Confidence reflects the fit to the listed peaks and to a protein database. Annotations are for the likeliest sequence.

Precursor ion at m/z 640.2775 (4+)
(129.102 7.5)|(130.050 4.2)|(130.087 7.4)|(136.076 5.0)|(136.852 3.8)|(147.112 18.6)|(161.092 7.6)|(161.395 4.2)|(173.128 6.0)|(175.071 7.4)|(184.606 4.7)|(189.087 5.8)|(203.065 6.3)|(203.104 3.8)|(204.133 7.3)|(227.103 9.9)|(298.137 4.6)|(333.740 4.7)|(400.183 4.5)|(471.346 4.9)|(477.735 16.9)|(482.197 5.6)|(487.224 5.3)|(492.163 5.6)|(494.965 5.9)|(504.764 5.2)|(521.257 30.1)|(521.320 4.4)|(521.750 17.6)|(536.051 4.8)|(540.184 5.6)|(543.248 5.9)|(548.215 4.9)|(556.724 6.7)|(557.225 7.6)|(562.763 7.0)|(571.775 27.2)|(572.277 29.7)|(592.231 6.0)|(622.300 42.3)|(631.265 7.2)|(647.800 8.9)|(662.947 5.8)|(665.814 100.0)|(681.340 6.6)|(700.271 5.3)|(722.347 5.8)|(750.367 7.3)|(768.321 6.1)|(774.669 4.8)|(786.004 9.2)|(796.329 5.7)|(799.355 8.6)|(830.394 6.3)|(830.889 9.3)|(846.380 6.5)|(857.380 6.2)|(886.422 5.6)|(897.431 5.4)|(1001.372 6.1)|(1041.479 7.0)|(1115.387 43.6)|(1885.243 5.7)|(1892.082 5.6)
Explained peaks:
mz,ion
129.102,y1-H2O
130.087,y1-NH3
147.112,y1
161.092,int(ST-CO)
175.071,a2
189.087,int(ST)
203.065,b2
203.104,int(TT)
477.735,y9++
492.163,b9-H2O++
521.257,y10++
562.763,y11-H2O++
571.775,y11++
572.277,y11++ 13C
622.300,y12++
665.814,y13++
700.271,b13-NH3++
722.347,y14++
750.367,y7
786.004,y22+++
897.431,y8
1041.479,y10
1115.387,b10
Candidate peptides: {"DSTSQHDDDNISTTSGFSSRASDK": "90%"}
Precursor mass error: +0.3 ppm; Intensity explained: 62%; From protein: Nuclear pore complex protein Nup153 (NUP153, P49790); Protein's organism: Homo sapiens; Precursor neutral mass: 2557.081 Da

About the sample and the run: The sample originates from Homo sapiens. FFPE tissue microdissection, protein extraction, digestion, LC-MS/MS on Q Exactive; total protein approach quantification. The sample: material: colorectal tissue, microdissected cells (FFPE); clinical group: adenoma. Peptides were produced with trypsin as the protease. Fragment ions were generated by HCD.